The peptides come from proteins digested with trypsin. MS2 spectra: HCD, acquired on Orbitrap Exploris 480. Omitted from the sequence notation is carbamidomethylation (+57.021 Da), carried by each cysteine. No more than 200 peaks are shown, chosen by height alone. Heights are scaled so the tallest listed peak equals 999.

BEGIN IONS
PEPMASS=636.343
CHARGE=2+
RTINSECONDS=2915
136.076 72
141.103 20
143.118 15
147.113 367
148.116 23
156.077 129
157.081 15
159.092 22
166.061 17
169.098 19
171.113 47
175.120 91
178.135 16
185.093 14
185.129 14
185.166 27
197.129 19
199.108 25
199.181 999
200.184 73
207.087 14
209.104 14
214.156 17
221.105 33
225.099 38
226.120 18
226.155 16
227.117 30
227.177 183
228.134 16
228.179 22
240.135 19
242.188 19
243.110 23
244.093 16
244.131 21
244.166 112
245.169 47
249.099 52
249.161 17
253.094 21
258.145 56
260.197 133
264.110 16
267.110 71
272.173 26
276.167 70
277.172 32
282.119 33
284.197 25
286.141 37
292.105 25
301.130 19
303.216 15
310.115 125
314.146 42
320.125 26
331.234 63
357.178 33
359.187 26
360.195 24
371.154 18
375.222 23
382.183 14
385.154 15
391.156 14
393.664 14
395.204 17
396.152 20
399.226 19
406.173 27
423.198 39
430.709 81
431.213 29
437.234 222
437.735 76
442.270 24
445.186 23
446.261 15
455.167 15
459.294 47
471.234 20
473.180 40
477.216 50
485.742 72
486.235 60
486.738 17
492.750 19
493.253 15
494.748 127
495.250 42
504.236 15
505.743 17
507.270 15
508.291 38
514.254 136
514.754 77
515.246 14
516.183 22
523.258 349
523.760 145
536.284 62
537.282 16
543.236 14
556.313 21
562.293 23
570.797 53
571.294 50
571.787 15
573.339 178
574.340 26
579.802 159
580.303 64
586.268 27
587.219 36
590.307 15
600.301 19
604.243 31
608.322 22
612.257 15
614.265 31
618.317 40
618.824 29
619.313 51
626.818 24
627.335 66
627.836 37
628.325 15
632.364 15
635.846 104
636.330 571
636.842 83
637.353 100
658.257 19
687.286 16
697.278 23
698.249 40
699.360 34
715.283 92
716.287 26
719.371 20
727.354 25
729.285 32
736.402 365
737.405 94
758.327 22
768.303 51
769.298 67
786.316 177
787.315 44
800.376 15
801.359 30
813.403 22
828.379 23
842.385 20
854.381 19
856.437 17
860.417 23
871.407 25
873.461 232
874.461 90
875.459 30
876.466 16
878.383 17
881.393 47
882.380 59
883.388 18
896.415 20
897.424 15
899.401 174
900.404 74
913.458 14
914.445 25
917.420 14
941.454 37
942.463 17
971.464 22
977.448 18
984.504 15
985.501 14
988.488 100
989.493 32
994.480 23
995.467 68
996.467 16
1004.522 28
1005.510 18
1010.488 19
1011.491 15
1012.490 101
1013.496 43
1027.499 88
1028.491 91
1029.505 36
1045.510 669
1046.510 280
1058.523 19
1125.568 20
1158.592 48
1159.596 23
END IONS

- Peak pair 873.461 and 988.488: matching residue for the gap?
  Taking the difference yields 115.027, in agreement with asparagine (N) with deamidation, residue mass 115.027.

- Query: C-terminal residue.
  Lysine, symbol K.

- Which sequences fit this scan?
  LIGN[+0.9840]HYNQALK
Assignment confidence: 0.99
Close rivals: nothing close

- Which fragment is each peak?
  199.18	a2
1045.51	y9
147.11	y1
736.40	y6
523.26	y9 2+
1046.51	y9 13C
873.46	y7
437.23	y7 2+
227.18	b2
573.34	y5
579.80	y10 2+
523.76	y9 2+ 13C
260.20	y2
494.75	y8 2+
310.12	internal-GN[+0.9840]H
1012.49	b9
988.49	y8
737.41	y6 13C
1028.49	y9-NH3
874.46	y7 13C
437.74	y7 2+ 13C
200.18	a2 13C
136.08	Y immonium
995.47	b9-NH3
627.34	precursor-H2O 2+
580.30	y10 2+ 13C
331.23	y3
536.28	b5
486.24	y8-NH3 2+
1158.59	y10
171.11	internal-IG
459.29	y4
1013.50	b9 13C
314.15	internal-NQA
495.25	y8 2+ 13C
473.18	internal-GN[+0.9840]HY
423.20	internal-IGN[+0.9840]H
225.10	internal-N[+0.9840]H-CO
508.29	a5
627.84	precursor-H2O 2+ 13C
286.14	internal-IGN[+0.9840]
941.45	b8
989.49	y8 13C
875.46	y7 13C2
406.17	internal-YNQ
574.34	y5 13C
284.20	b3
442.27	y4-NH3
1159.60	y10 13C
994.48	b9-H2O
243.11	internal-NQ
148.12	y1 13C
228.18	b2 13C
971.46	y8-NH3
556.31	y5-NH3
253.09	internal-N[+0.9840]H
719.37	y6-NH3
471.23	b8 2+
1125.57	b10
399.23	b4
242.19	y2-H2O
301.13	internal-HY
942.46	b8 13C
856.44	y7-NH3
486.74	y8-NH3 2+ 13C
996.47	b9-NH3 13C
876.47	y7 13C3
143.12	internal-IG-CO
185.13	internal-AL
543.24	internal-HYNQ
913.46	a8

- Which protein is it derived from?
  30K protein 13 (692790, Q2PQU4), residues 288 to 298 (shared; other genes: 1).

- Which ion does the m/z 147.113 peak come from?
  The ion at m/z 147.113 is y1, corresponding to the last residue (K), charge 1+.

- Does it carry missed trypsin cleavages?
  None present.

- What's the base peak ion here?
  m/z 199.181, ion a2, the first 2 residues (LI), charge 1+, minus CO.